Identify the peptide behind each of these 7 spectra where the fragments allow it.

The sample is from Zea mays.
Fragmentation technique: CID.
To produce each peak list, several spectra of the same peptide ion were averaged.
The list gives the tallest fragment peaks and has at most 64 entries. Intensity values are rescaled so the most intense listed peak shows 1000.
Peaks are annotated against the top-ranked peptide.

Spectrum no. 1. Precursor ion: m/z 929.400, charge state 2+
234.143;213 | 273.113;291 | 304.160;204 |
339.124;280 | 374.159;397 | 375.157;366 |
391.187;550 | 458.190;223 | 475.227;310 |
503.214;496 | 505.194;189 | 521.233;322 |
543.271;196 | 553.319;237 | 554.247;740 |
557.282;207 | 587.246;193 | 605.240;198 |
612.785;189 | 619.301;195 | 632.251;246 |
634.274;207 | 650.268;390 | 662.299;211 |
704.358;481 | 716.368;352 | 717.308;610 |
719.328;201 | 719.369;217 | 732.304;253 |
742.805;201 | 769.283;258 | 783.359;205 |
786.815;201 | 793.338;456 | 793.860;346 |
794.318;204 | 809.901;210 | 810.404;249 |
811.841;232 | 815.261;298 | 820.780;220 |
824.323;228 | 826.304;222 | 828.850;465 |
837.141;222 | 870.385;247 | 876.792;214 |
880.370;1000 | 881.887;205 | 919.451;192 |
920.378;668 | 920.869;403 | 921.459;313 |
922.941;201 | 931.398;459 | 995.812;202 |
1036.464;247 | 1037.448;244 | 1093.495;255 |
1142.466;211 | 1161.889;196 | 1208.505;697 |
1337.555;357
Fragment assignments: 304.160 y2 +ER, 391.187 y3 +S, 554.247 y4 +Y, 717.308 y5 +Y, 880.370 y6 +Y, 1036.464 y8 +GV, 1093.495 y9 +G, 1208.505 y10 +N(deam), 1337.555 y11 +E, 742.805 y12++ +F, 793.338 y13++ +T, 828.850 y14++ +A, 273.113 b3 +NSA, 374.159 b4 +T, 521.233 b5 +F, 650.268 b6 +E, 503.214 b5-H2O, 632.251 b6-H2O, 920.378 p-H2O++, 920.869 p-NH3++
Possible sequences:
- NSATFEN(deam)GGVYYYSER (secure)
Molecular formula: C82H112N20O30
Bonds covered: 12 of 15

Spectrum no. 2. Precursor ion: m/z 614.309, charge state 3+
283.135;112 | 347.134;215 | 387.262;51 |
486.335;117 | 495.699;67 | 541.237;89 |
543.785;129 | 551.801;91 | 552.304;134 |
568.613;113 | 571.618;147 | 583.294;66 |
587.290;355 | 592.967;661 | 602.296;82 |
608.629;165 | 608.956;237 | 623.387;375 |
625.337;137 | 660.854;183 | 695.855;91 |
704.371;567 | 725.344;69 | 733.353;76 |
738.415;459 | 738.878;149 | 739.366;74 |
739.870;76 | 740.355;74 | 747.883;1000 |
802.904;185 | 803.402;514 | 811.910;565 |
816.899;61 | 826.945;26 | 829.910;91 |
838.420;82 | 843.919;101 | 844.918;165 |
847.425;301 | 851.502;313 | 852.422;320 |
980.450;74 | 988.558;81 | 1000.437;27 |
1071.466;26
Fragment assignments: 387.262 y3 +VIR, 486.335 y4 +V, 623.387 y5 +H, 738.415 y6 +D, 851.502 y7 +L, 988.558 y8 +H, 551.801 y9++ +N, 625.337 y10++ +F, 660.854 y11++ +A, 704.371 y12++ +S, 747.883 y13++ +S, 811.910 y14++ +Q, 847.425 y15++ +A, 347.134 b3 +M(ox)AQ, 495.699 b9++, 695.855 y12-NH3++, 738.878 y13-H2O++, 739.366 y13-NH3++, 802.904 y14-H2O++, 803.402 y14-NH3++, 838.420 y15-H2O++, 283.135 b3-CH4SO, 592.967 p-CH4SO+++, 608.629 p-NH3+++, 608.956 p-NH3+++ isotope, 739.870 y13-NH3++ isotope
Possible sequences:
- M(ox)AQSSAFNHLDHVVIR (secure)
Molecular formula: C79H125N25O24S
Bonds covered: 13 of 15

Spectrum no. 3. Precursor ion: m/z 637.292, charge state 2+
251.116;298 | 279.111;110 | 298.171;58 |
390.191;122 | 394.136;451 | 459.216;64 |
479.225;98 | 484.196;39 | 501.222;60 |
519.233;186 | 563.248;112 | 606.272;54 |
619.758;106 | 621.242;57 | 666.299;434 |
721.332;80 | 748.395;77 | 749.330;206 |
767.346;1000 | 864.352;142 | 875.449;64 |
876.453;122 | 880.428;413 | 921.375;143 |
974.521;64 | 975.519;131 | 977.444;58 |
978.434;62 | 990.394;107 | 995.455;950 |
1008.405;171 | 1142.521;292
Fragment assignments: 390.191 y3 +NEK, 519.233 y4 +E, 666.299 y5 +F, 767.346 y6 +T, 880.428 y7 +I, 995.455 y8 +D, 1142.521 y9 +F, 279.111 b2 +MF, 394.136 b3 +D, 501.222 y4-H2O, 749.330 y6-H2O, 977.444 y8-H2O, 978.434 y8-NH3, 563.248 y9-NH3++, 251.116 a2
Possible sequences:
- MFDITFENEK (secure)
Molecular formula: C57H84N12O19S
Bonds covered: 7 of 9

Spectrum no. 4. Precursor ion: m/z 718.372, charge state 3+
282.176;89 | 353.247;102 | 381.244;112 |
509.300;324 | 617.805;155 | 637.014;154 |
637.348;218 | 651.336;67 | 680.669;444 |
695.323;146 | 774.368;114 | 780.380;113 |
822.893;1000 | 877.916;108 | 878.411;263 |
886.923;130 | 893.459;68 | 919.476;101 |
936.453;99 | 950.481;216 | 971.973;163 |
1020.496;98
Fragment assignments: 651.336 y5, 780.380 y6 +E, 893.459 y7 +I, 950.481 y8 +G, 617.805 y10++ +FH, 774.368 y13++ +PTD, 822.893 y14++ +P, 886.923 y15++ +Q, 936.453 y16++ +V, 971.973 y17++ +A, 1020.496 y18++ +P, 680.669 y18+++, 282.176 b3 +LPA, 381.244 b4 +V, 509.300 b5 +Q, 919.476 b9, 877.916 y15-H2O++, 878.411 y15-NH3++, 353.247 a4
Possible sequences:
- LPAVQPPTDFHGIEEFISR (secure)
Molecular formula: C99H149N25O29
Bonds covered: 11 of 18

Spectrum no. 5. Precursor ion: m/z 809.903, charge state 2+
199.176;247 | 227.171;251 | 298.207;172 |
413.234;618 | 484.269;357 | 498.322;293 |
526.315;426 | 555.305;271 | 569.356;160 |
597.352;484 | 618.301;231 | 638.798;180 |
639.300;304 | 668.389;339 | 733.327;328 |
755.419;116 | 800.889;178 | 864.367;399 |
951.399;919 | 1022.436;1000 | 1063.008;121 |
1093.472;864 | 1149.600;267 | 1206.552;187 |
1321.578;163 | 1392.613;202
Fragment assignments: 618.301 y6, 733.327 y7 +D, 864.367 y8 +M, 951.399 y9 +S, 1022.436 y10 +A, 1093.472 y11 +A, 1206.552 y12 +L, 1321.578 y13 +D, 1392.613 y14 +A, 227.171 b2 +LL, 298.207 b3 +A, 413.234 b4 +D, 526.315 b5 +L, 597.352 b6 +A, 668.389 b7 +A, 755.419 b8 +S, 199.176 a2, 498.322 a5, 569.356 a6, 800.889 p-H2O++
Possible sequences:
- LLADLAASMDEGDVAK (secure)
Molecular formula: C68H115N17O26S
Bonds covered: 9 of 15

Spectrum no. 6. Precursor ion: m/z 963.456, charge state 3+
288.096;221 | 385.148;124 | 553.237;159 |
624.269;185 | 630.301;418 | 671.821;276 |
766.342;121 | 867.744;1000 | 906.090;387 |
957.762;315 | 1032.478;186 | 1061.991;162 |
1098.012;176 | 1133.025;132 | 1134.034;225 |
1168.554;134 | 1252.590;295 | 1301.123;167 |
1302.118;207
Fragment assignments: 1032.478 y8, 671.821 y12++, 1061.991 y22++, 1133.025 y24++ +AA, 1168.554 y25++ +A, 1252.590 y27++ +PA, 1301.123 y28++ +P, 867.744 y28+++, 288.096 b2 +(ac)-MN, 385.148 b3 +P, 553.237 b5 +PA, 624.269 b6 +A, 766.342 b8 +AA, 957.762 p-NH3+++
Possible sequences:
- (ac)-MNPPAAAASTGAGGHAAAPAAAPEYAHYPR (uncertain)

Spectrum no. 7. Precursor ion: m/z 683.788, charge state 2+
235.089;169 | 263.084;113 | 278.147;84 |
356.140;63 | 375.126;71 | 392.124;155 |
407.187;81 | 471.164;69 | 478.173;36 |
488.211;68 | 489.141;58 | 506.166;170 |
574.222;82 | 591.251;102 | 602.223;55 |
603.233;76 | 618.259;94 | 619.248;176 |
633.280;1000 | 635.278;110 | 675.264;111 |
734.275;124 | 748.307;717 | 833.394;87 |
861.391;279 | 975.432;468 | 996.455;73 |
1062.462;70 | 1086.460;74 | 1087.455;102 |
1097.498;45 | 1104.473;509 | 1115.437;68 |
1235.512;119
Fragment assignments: 278.147 y2 +MK, 407.187 y3 +E, 633.280 y5 +PE, 748.307 y6 +D, 861.391 y7 +I, 975.432 y8 +N, 1104.473 y9 +E, 1235.512 y10 +M, 618.259 y10++, 263.084 b2 +MM, 392.124 b3 +E, 506.166 b4 +N, 619.248 b5 +I, 734.275 b6 +D, 1086.460 y9-H2O, 1087.455 y9-NH3, 489.141 b4-NH3, 602.223 b5-NH3, 235.089 a2, 478.173 a4, 591.251 a5, 675.264 p-NH3++, 356.140 int PEE, 375.126 int MEN, 471.164 int DPEE, 488.211 int MENI
Possible sequences:
- MMENIDPEEMK (secure)
Molecular formula: C55H91N13O21S3
Bonds covered: 8 of 10